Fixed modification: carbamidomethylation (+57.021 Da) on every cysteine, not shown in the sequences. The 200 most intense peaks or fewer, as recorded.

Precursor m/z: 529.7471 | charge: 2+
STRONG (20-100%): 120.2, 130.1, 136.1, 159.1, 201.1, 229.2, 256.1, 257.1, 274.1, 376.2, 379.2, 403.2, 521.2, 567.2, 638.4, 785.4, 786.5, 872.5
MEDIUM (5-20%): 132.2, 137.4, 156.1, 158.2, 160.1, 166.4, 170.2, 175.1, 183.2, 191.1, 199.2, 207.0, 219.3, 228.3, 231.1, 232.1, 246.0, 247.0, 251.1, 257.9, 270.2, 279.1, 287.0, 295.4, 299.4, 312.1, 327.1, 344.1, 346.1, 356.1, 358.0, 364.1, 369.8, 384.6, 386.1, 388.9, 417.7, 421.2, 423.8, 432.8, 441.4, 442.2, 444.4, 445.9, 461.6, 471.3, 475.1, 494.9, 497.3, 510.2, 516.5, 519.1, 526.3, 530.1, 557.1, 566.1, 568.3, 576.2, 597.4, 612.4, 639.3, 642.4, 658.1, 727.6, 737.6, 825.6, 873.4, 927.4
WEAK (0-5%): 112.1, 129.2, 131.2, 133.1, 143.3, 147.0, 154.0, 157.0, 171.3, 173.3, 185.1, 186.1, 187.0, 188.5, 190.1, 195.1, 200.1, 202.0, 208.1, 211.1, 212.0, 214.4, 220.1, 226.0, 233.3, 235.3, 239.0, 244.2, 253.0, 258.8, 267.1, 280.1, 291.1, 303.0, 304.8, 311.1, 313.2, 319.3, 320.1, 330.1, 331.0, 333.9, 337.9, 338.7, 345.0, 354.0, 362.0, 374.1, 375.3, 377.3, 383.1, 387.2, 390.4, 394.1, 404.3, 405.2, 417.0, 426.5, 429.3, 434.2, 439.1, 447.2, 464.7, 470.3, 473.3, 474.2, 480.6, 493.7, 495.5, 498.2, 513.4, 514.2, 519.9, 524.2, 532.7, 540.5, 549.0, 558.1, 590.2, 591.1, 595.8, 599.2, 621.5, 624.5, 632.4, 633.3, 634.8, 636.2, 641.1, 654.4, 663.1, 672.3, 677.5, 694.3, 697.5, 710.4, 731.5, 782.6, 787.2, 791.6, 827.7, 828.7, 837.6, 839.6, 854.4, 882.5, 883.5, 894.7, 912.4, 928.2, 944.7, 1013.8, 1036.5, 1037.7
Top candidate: WSFAGMFGR 99%
Modifications: none; Molecular formula: C50H67N13O11S; Backbone bonds with an ion: 8 of 8; Neutral mass: 1057.480 Da; Order not shown by the fragments: none
Fragment annotation:
* 120.2 = imm. F
* 158.2 = y1-NH3
* 175.1 = y1
* 232.1 = y2
* 246.0 = a2
* 256.1 = b2-H2O
* 274.1 = b2
* 379.2 = y3
* 403.2 = b3-H2O
* 404.3 = b3-H2O 13C
* 421.2 = b3
* 474.2 = b4-H2O
* 510.2 = y4
* 567.2 = y5
* 568.3 = y5 13C
* 638.4 = y6
* 639.3 = y6 13C
* 785.4 = y7
* 786.5 = y7 13C
* 872.5 = y8
* 873.4 = y8 13C

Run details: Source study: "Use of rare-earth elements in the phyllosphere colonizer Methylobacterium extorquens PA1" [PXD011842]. The biological source of the sample is Methylorubrum extorquens PA1. Recorded for this sample: strain: PA1; material: bacterial cells. The protease used was trypsin. Setup: Orbitrap Fusion, HCD. Expect fragment mass errors of up to 0.5 m/z.